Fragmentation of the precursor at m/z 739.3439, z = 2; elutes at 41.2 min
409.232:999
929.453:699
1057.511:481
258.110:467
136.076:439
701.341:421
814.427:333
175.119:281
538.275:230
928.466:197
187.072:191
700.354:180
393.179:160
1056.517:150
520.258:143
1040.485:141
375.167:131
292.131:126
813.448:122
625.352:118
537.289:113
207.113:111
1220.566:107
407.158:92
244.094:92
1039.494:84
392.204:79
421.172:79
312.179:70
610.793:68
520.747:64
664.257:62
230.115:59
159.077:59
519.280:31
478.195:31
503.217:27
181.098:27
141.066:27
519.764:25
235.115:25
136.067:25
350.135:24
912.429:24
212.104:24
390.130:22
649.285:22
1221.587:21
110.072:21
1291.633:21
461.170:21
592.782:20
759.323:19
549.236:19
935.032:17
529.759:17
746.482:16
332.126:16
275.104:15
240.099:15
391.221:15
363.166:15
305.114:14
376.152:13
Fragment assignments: y_1+ +R at 175.119, y_2+ +H at 312.179, y_3+ +P at 409.232, y_4+ +Q(+0.98) at 538.275, y_5+ +Y at 701.341, y_6+ +L at 814.427, y_7+ +D at 929.453, y_8+ +Q at 1057.511, y_9+ +Y at 1220.566, y_9++ at 610.793, b_2+ +AD at 187.072, b_3+ +A at 258.110, b_4+ +Y at 421.172, b_5+ +Q at 549.236, b_6+ +D at 664.257, y_3-H2O+ at 391.221, y_3-NH3+ at 392.204, y_7-NH3+ at 912.429, y_8-H2O+ at 1039.494, y_8-NH3+ at 1040.485, y_8-H2O++ at 520.258, y_8-NH3++ at 520.747, b_3-H2O+ at 240.099, a_2+ at 159.077, a_3+ at 230.115, a_4+ at 393.179, int QD at 244.094, int YQ at 292.131, int DAY at 350.135, int AYQ at 363.166, int YQD at 407.158, int DAYQ at 478.195, imm H at 110.072, imm Y at 136.076
Ranking:
1) ADAYQDLYQ(+0.98)PHR, 0.99
PTMs: deamidation on Q9; Chemical formula: C65H92N18O22; Monoisotopic mass: 1476.6634 Da; Precursor error: +6.7 ppm; Matched intensity: 80%

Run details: Source species: Homo sapiens. Fragment ions were generated by HCD.